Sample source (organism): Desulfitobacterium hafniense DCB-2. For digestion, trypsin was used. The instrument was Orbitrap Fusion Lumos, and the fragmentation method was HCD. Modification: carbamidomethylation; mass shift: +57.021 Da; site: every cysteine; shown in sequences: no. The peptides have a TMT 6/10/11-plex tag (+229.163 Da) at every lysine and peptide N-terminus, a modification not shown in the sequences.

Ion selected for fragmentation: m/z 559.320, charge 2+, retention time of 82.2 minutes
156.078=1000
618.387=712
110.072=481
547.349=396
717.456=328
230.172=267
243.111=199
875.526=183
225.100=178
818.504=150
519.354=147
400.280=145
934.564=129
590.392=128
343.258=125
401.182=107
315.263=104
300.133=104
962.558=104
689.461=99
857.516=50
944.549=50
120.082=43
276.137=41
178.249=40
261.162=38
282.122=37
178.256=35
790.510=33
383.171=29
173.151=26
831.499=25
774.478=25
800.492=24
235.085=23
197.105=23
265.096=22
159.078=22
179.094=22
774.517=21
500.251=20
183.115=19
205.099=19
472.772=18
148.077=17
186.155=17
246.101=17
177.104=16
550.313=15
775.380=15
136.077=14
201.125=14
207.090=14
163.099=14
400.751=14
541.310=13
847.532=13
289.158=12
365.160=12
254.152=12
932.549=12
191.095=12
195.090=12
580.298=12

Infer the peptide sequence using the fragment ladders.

Taking the precursor at m/z 559.320 with its charge of 2+, we get a neutral mass of 1116.625 Da.

y ladder as read from the C-terminus, with water plus a proton (19.018) as the base:
y1 156.078: +137.060 = H
y2 243.111: +87.033 = S
y3 300.133: +57.022 = G
y4 401.182: +101.049 = T
y5 500.251: +99.069 = V
y 775.380: +275.129 = a mass that would fit F + Q
Going from the last y ion to the whole peptide (MH+): 342.25 = L/I with the terminal +229.16

From a start of one proton (1.007), the b ions read from the N-terminal end:
b1 343.258: +342.251 = L/I with the terminal +229.16
b2 400.280: +57.022 = G
b3 547.349: +147.069 = F
b4 618.387: +71.038 = A
b5 717.456: +99.069 = V
b6 818.504: +101.048 = T
b7 875.526: +57.022 = G
b8 962.558: +87.032 = S
MH+ - H2O - last b ion: 137.06 = H

We match the spectrum to IGFAVTGSH, calculated mass 1116.613 Da. The ladders do not distinguish L from I.

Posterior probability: 99%
Matched peaks:
- imm H, 110.07
- imm F, 120.08
- y_1+, 156.08
- int TG, 159.08
- int GF-CO, 177.10
- int VT-H2O, 183.12
- int VT, 201.13
- int GF, 205.10
- y_2-H2O+, 225.10
- tag ion, 230.17
- y_2+, 243.11
- int GFA, 276.14
- y_3-H2O+, 282.12
- y_3+, 300.13
- a_1+, 315.26
- b_1+, 343.26
- y_4-H2O+, 383.17
- b_2+, 400.28
- y_4+, 401.18
- y_5+, 500.25
- a_3+, 519.35
- b_3+, 547.35
- precursor-H2O++, 550.31
- a_4+, 590.39
- b_4+, 618.39
- a_5+, 689.46
- b_5+, 717.46
- y_8+, 775.38
- a_6+, 790.51
- b_6-H2O+, 800.49
- b_6+, 818.50
- a_7+, 847.53
- b_7-H2O+, 857.52
- b_7+, 875.53
- a_8+, 934.56
- b_8-H2O+, 944.55
- b_8+, 962.56